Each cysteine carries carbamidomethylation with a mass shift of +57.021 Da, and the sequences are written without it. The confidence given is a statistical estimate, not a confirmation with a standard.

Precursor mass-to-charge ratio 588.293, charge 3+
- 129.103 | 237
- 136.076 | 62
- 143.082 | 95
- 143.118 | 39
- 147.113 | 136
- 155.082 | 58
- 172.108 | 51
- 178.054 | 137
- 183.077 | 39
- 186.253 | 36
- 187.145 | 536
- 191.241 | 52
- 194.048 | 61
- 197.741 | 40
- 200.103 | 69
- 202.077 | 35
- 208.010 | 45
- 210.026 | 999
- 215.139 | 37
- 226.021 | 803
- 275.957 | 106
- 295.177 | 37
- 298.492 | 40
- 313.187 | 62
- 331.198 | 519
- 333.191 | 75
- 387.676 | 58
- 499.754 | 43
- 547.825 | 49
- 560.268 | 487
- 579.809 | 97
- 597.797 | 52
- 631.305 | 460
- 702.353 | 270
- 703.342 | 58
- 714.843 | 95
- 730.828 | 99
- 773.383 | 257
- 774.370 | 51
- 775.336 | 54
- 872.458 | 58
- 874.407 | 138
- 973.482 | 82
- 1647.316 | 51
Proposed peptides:
#1 QAEGYKDVVAAAGGDPSK	highly likely, 90%
Formula: C75H119N21O28
Monoisotopic mass: 1761.8533 Da
Matched intensity: 43%
Backbone bonds with an ion: 8 of 17
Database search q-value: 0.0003
Fragment assignments:
129.103 y1-H2O
136.076 imm. Y
147.113 y1
172.108 a2
183.077 b2-NH3
200.103 b2
313.187 y3-H2O
331.198 y3
387.676 b7-H2O 2+
560.268 y6
631.305 y7
702.353 y8
773.383 y9
775.336 b7-NH3
872.458 y10
874.407 b8-NH3

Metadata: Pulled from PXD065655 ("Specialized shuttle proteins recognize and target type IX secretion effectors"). Source species: Flavobacterium johnsoniae. Sample details: strain: CJ1827 (streptomycin-resistant derivative of ATCC 17061); material: cell lysate; medium: Casitone Yeast Extract (CYE); extract: anti-GFP co-immunoprecipitation after DSSO cross-linking. The digesting enzyme was trypsin. Run on Q Exactive Plus. Charge deconvolution was applied to those fragments whose charge was readable.